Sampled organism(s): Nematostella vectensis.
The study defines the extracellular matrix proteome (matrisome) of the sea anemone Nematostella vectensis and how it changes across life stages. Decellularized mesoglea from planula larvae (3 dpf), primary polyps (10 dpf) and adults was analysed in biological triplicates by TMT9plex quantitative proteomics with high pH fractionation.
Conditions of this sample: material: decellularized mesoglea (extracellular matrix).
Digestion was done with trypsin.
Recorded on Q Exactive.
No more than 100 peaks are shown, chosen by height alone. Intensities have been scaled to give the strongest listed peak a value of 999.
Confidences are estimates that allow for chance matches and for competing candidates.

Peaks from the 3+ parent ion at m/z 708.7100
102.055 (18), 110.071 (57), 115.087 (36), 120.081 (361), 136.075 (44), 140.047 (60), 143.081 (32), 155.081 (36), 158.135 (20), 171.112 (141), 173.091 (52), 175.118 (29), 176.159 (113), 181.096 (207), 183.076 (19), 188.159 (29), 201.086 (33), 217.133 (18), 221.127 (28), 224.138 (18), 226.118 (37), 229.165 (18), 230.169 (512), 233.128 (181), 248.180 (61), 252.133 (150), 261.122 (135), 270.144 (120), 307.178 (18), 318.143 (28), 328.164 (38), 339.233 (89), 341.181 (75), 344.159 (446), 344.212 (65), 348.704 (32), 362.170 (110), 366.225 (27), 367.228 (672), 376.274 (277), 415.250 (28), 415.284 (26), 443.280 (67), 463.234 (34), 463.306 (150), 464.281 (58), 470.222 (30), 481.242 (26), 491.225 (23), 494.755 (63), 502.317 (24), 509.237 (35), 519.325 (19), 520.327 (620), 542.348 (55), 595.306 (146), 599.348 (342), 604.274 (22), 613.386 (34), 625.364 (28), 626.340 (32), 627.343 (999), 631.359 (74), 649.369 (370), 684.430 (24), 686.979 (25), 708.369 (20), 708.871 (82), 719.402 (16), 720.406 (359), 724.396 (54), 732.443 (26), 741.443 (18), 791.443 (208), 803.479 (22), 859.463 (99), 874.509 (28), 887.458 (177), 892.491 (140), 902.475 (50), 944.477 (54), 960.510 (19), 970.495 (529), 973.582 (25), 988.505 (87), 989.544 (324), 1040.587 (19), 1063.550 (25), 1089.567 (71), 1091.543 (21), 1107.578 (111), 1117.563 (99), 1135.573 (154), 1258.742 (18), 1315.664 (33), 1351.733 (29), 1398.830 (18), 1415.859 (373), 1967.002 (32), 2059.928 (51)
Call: [TMT6plex]-HPYPYTFPTAAEGSK[TMT6plex] [almost certain, 99%]
Formula: C94[13C]8H148N20[15N]2O27 | Calculated monoisotopic mass: 2123.1093 Da | Explained intensity: 77% | Cleavages seen: 14 of 14 | Species: Nematostella vectensis
Fragment annotation: 102.055: imm(E) | 110.071: imm(H) | 115.087: internal AA-CO | 120.081: imm(F) | 136.075: imm(Y) | 143.081: internal AA | 155.081: internal TA-H2O | 173.091: internal TA | 183.076: internal AE-H2O | 201.086: internal AE | 230.169: cleaved tag | 233.128: internal PY-CO | 252.133: internal PTA-H2O | 261.122: internal PY | 270.144: internal PTA | 339.233: a1 | 341.181: internal PTAA | 344.159: internal PYT-H2O | 362.170: internal PYT | 367.228: b1 | 376.274: y1 | 463.306: y2 | 464.281: b2 | 470.222: internal PTAAE | 494.755: b6(2+) | 502.317: y3-H2O | 509.237: internal PYTF | 520.327: y3 | 599.348: a3 | 627.343: b3 | 631.359: y4-H2O | 649.369: y4 | 720.406: y5 | 724.396: b4 | 791.443: y6 | 859.463: a5 | 887.458: b5 | 892.491: y7 | 960.510: a6 | 970.495: b6-H2O | 988.505: b6 | 989.544: y8 | 1107.578: a7 | 1117.563: b7-H2O | 1135.573: b7 | 1315.664: b9-H2O